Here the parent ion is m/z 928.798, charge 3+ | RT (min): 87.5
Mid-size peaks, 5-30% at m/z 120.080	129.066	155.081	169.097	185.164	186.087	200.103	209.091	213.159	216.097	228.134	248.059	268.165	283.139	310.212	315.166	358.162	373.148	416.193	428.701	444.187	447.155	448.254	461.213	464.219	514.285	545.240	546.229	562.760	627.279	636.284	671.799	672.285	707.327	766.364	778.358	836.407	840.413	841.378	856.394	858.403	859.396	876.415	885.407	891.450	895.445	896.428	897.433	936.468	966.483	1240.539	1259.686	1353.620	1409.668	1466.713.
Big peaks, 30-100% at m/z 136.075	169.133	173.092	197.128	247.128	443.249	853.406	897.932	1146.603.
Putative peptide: GAANFTSQVIIMNHPGQIGNGYAPVLD [high, 90%]
Modifications: none
Theoretical neutral mass: 2783.3701 Da
Share of listed intensity explained: 20%
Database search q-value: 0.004
Order not fixed by the main ion series: G1-A2, N4-F5, T6-V9, I10-Y22, P24-V25, L26-D27
Assigned peaks: {"247.128": "y2", "443.249": "y4", "514.285": "y5", "129.066": "b2", "200.103": "b3", "461.213": "b5", "876.415": "b9", "444.187": "b5-NH3", "545.240": "b6-NH3", "858.403": "b9-H2O", "859.396": "b9-NH3", "1466.713": "b14-H2O", "120.080": "imm. F", "136.075": "imm. Y"}

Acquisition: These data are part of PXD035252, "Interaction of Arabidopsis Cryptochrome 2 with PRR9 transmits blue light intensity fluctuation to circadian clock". Taxonomy: Arabidopsis thaliana. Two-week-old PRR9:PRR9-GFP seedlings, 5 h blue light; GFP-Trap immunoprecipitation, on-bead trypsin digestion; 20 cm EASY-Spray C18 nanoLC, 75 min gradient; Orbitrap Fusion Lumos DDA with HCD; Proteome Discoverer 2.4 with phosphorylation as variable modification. Sample conditions: genotype: PRR9:PRR9-GFP transgenic; material: seedlings; treatment: blue light 40 µmol m-2 s-1; time: 5 h blue light from ZT0 (ZT5); medium: MS medium with 3% sucrose; extract: GFP-Trap immunoprecipitation of PRR9-GFP, on-bead trypsin digest. Digest: trypsin. Instrument used: Orbitrap Fusion Lumos. Fragmentation used: HCD.